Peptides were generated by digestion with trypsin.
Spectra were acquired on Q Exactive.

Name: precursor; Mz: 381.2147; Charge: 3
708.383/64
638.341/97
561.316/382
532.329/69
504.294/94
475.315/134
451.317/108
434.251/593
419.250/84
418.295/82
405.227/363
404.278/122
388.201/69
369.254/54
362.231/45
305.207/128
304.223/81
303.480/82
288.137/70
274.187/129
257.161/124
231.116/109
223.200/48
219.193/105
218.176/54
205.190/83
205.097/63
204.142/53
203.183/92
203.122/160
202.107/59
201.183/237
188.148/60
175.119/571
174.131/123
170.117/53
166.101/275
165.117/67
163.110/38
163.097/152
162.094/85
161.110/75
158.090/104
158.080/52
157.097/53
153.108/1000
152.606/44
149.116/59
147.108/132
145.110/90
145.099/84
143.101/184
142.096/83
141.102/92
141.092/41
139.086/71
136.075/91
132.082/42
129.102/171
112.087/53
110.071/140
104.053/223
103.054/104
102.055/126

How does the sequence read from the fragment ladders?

The precursor at m/z 381.2147, charge 3+, has a neutral mass of 1140.622 Da.

y-ion series, C-terminus onward, starting at 19.018 (water plus a proton):
y1 175.119: +156.101 = R
y2 274.187: +99.068 = V
y3 405.227: +131.040 = M
y4 504.294: +99.067 = V
y5 561.316: +57.022 = G
y6 708.383: +147.067 = F
Beyond the last y ion, up to the whole peptide (MH+): 433.25 = E with the terminal +304.21

Stepping through the b ions from the N-terminus, beginning from a proton (1.007):
b1 434.251: +433.244 = E with the terminal +304.21
b3 638.341: +204.090 = a gap consistent with F + G

Peptide matched to the spectrum: (itraq8)-EFGVMVR, computed mass 1140.627 Da.

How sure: 0.99
Matched peaks: 102.06 = immonium E; 104.05 = immonium M; 112.09 = immonium R-NH3; 158.09 = y1-NH3; 175.12 = y1; 257.16 = y2-NH3; 274.19 = y2; 288.14 = internal-GVM; 388.20 = y3-NH3; 405.23 = y3; 434.25 = b1; 504.29 = y4; 561.32 = y5; 638.34 = b3; 708.38 = y6